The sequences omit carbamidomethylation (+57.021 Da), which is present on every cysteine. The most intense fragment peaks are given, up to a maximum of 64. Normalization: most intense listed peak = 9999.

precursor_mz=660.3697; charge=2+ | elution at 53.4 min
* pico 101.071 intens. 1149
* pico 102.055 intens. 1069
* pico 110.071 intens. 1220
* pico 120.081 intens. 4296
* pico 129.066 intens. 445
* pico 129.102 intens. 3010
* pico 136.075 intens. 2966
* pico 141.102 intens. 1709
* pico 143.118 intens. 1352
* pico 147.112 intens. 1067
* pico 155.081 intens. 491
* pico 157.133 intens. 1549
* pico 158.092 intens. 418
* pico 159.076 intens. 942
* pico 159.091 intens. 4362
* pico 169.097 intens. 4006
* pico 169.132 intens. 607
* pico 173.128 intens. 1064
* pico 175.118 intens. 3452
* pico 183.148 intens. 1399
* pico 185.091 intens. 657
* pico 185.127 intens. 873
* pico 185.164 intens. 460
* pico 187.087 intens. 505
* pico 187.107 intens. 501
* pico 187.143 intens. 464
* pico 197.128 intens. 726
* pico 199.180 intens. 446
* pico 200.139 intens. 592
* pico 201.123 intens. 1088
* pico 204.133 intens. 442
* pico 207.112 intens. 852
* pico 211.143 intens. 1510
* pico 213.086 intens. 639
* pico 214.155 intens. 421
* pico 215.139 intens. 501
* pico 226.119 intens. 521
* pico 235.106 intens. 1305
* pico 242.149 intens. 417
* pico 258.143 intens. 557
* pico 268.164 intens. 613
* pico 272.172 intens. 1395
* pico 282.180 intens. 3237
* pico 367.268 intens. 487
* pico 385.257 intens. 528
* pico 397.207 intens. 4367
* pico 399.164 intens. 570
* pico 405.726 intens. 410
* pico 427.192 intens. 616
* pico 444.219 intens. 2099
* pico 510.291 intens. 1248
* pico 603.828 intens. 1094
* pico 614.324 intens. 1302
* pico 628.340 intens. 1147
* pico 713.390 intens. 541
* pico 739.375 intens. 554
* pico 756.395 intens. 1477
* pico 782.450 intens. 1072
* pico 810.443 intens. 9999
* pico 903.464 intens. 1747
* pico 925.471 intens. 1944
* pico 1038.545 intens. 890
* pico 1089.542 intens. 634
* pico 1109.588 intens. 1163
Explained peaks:
175.118 y1
444.219 y4
614.324 y6
713.390 y7
810.443 y8
405.726 y8^2
925.471 y9
1038.545 y10
1109.588 y11
603.828 y12^2
211.143 b2
282.180 b3
510.291 b5
158.092 y1-NH3
427.192 y4-NH3
183.148 a2
141.102 internal PA-CO
155.081 internal PG
157.133 internal AL-CO
169.097 internal PA
169.132 internal PV-CO
185.091 internal DP-CO
185.127 internal AL
197.128 internal PV
213.086 internal DP
268.164 internal GIP
397.207 internal PALD
Candidates:
1) IPALDPVGIPGDR | confident
Theoretical neutral mass: 1318.7245 Da; Explained intensity: 53%; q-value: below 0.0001; Organism: Phaeodactylum tricornutum; Residues the ladder does not order: G8-I9, P10-D12
Likely co-fragmented peptide: ETWFQNELPR/2 at m/z 660.32, with y2 272.172, y3 385.257, y5 628.340, y6 756.395, y7 903.464, y8 1089.542

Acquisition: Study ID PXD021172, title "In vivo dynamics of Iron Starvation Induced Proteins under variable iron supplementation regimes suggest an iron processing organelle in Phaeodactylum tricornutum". The material is from Phaeodactylum tricornutum. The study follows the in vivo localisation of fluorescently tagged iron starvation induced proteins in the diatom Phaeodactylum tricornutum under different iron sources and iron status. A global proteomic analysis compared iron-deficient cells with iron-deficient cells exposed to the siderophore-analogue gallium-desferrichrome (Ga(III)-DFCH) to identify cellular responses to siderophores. Sample conditions: material: cells. Digest: trypsin. Spectra from Q Exactive Plus.